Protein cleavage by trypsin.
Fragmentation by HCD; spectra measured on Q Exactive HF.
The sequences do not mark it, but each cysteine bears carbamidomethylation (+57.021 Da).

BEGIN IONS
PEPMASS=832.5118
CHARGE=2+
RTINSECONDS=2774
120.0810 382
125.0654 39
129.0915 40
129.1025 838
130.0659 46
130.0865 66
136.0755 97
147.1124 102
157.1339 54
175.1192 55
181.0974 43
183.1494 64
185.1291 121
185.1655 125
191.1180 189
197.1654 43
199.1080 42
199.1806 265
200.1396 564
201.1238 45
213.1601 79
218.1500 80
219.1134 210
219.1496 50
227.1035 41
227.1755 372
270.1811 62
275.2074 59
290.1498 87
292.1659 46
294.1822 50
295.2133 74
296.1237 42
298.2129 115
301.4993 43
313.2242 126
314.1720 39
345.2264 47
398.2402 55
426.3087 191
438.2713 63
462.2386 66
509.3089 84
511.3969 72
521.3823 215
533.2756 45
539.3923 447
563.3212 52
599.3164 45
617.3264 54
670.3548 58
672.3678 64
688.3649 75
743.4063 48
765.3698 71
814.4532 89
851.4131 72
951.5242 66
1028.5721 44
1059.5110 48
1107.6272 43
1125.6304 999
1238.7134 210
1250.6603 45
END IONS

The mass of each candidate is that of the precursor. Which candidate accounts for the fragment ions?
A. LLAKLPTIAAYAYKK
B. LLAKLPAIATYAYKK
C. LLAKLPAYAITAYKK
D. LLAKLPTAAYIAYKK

Final answer: A, LLAKLPTIAAYAYKK. Tally of matched b and y ions: 15 for A, 13 for B, 12 for C and 12 for D.

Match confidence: almost certain, 99%
Fragment ions: {"129.1025": "y1-H2O", "130.0865": "y1-NH3", "136.0755": "imm Y", "147.1124": "y1", "157.1339": "internal-LA-CO", "181.0974": "internal-PT-H2O", "185.1291": "internal-LA", "199.1080": "internal-PT", "199.1806": "a2", "200.1396": "internal-AK", "227.1755": "b2", "275.2074": "y2", "292.1659": "internal-YK", "298.2129": "b3", "313.2242": "internal-LAK", "426.3087": "b4", "438.2713": "y3", "509.3089": "y4", "511.3969": "a5", "521.3823": "b5-H2O", "539.3923": "b5", "563.3212": "y10++", "617.3264": "internal-PTIAAY", "672.3678": "y5", "743.4063": "y6", "814.4532": "y7", "1028.5721": "y9", "1107.6272": "y10-H2O", "1125.6304": "y10", "1238.7134": "y11"}